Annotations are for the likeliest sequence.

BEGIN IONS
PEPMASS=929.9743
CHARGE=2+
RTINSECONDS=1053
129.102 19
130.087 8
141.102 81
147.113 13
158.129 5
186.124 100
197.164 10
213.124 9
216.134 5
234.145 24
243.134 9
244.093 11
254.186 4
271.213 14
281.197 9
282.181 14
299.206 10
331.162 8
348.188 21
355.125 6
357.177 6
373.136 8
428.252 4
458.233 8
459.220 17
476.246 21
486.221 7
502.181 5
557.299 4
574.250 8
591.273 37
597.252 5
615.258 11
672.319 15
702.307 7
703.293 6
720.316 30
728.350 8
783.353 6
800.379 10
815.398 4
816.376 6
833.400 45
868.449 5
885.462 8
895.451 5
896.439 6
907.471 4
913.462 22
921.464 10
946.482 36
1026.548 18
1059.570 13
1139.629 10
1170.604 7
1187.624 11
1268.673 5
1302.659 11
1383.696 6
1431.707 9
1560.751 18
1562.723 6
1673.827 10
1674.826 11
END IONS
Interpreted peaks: 129.102 y1-H2O, 130.087 y1-NH3, 147.113 y1, 158.129 a1, 186.124 b1, 216.134 y2-H2O, 234.145 y2, 243.134 int. LE, 244.093 int. DQ, 271.213 a2, 281.197 b2-H2O, 282.181 b2-NH3, 299.206 b2, 331.162 y3-NH3, 348.188 y3, 355.125 int. EDQ-H2O, 357.177 int. DQI, 373.136 int. EDQ, 428.252 b3, 458.233 y4-H2O, 459.220 y4-NH3, 476.246 y4, 486.221 int. EDQI, 502.181 int. EEDQ, 574.250 y5-NH3, 591.273 y5, 672.319 b5, 702.307 y6-H2O, 703.293 y6-NH3, 720.316 y6, 783.353 b6-NH3, 800.379 b6, 816.376 y7-NH3, 833.400 y7, 885.462 a7, 895.451 b7-H2O, 896.439 b7-NH3, 913.462 b7, 921.464 prec-NH3++, 946.482 y8, 1026.548 b8, 1059.570 y9, 1139.629 b9, 1170.604 y10-NH3, 1187.624 y10, 1268.673 b10, 1302.659 y11, 1383.696 b11, 1431.707 y12, 1560.751 y13, 1673.827 y14, 1674.826 y14 M+1
Ranked matches: {"[+57.0215]-KLEEDQIILEDQNSK": "90%"}
Modified residues: carbamidomethylation on the N-terminus
Mass error: +1.1 ppm
Intensity explained: 83%
Bond coverage: 14 of 14
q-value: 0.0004
From protein: Myosin-9 (PAL_GLEAN10015410, L5KG11)
Stretches of unproven order: none

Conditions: The analysed material came from Pteropus alecto. Sample details: strain: PaKi (bat kidney cell line); material: cell lysate immunoprecipitate; treatment: Sindbis virus (SINV-GFP) infection; dose: MOI 0.5; time: 24 h post infection; extract: J2 anti-dsRNA antibody pull-down. The sample was digested using trypsin. The instrument was Q Exactive HF, and the fragmentation method was HCD.